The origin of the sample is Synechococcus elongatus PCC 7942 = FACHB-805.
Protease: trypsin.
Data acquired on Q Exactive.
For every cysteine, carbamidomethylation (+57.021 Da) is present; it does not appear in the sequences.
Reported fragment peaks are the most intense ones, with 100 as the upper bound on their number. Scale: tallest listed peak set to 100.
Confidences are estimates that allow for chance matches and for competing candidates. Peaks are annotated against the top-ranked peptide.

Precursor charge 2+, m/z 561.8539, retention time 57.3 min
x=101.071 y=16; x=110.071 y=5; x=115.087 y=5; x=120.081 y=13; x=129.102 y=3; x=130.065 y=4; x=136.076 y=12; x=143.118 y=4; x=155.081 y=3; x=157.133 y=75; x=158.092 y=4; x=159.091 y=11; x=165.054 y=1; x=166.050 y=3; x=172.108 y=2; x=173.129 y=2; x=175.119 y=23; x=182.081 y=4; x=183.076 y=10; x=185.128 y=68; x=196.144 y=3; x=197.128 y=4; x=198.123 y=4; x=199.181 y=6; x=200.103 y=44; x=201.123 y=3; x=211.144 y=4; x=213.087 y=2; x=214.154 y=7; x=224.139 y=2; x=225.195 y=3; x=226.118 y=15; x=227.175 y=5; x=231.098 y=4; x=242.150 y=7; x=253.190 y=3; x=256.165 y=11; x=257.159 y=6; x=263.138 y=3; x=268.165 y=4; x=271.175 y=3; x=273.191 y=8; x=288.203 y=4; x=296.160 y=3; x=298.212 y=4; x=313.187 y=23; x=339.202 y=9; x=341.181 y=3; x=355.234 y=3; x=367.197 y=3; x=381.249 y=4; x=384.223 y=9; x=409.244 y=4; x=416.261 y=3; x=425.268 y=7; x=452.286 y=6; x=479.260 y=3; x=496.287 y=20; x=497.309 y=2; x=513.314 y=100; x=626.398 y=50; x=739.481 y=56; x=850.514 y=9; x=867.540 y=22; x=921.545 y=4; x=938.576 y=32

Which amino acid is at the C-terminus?
That is arginine (R).

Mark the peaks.
y1 +R at 175.119, y2 +L at 288.203, y3 +Q at 416.261, y4 +P at 513.314, y5 +L at 626.398, y6 +L at 739.481, y7 +Q at 867.540, y8 +A at 938.576, b2 +AL at 185.128, b3 +A at 256.165, b4 +Q at 384.223, b5 +L at 497.309, y1-NH3 at 158.092, y2-NH3 at 271.175, y4-NH3 at 496.287, y7-NH3 at 850.514, y8-NH3 at 921.545, b4-NH3 at 367.197, a2 at 157.133, internal-AQ-CO at 172.108, internal-PQ-CO at 198.123, internal-LL-CO at 199.181, internal-AQ at 200.103, internal-LP at 211.144, internal-QL-CO at 214.154, internal-PQ at 226.118, internal-LL at 227.175, internal-QL at 242.150, internal-LAQ at 313.187, internal-LPQ at 339.202, internal-QLL at 355.234, internal-QLLP at 452.286, Q immonium at 101.071

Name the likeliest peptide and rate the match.
ALAQLLPQLR
Est. probability: 99%

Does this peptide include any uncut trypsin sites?
No site was missed.

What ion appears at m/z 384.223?
The signal at m/z 384.223 is annotated b4: the first 4 residues (ALAQ), charge 1+.

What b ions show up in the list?
b2, b3, b4 and b5.